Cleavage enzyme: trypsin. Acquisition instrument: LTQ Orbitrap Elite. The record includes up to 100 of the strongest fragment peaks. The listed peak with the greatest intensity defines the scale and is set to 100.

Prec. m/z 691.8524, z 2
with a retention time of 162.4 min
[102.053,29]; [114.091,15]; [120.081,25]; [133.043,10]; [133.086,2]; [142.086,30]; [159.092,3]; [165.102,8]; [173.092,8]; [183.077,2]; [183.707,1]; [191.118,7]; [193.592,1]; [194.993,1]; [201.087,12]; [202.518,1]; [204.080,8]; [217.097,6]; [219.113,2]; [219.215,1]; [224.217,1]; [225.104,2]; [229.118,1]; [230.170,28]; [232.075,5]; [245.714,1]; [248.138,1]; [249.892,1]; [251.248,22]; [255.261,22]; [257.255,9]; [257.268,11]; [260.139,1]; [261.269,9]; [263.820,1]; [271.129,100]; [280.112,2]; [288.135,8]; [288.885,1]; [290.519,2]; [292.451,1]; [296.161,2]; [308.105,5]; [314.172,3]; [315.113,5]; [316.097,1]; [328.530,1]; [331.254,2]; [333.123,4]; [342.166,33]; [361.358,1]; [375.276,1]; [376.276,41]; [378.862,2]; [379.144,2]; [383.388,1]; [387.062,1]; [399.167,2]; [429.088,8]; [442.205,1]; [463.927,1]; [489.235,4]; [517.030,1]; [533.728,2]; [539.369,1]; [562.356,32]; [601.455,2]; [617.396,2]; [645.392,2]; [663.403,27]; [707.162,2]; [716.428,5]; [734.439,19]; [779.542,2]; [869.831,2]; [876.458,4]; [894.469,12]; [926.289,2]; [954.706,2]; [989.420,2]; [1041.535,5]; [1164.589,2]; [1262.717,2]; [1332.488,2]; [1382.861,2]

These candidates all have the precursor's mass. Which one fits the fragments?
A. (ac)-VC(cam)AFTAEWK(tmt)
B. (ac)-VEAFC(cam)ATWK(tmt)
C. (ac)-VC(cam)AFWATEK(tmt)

B fits best. Number of matched b and y ions: 3 for A, 10 for B and 2 for C.

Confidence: confident, 99%
Annotated peaks: 114.091 -> a1; 120.081 -> imm(F); 133.043 -> imm(C(cam)); 142.086 -> b1; 159.092 -> imm(W); 173.092 -> int AT; 183.077 -> int EA-H2O; 191.118 -> int AF-CO; 201.087 -> int EA; 204.080 -> int C(cam)A-CO; 219.113 -> int AF; 230.170 -> cleaved tag; 232.075 -> int C(cam)A; 260.139 -> int TW-CO; 271.129 -> b2; 280.112 -> int FC(cam)-CO; 288.135 -> int TW; 308.105 -> int FC(cam); 314.172 -> a3; 315.113 -> int C(cam)AT-H2O; 333.123 -> int C(cam)AT; 342.166 -> b3; 376.276 -> y1; 379.144 -> int AFC(cam); 489.235 -> b4; 562.356 -> y2; 645.392 -> y3-H2O; 663.403 -> y3; 716.428 -> y4-H2O; 734.439 -> y4; 876.458 -> y5-H2O; 894.469 -> y5; 989.420 -> b8-H2O; 1041.535 -> y6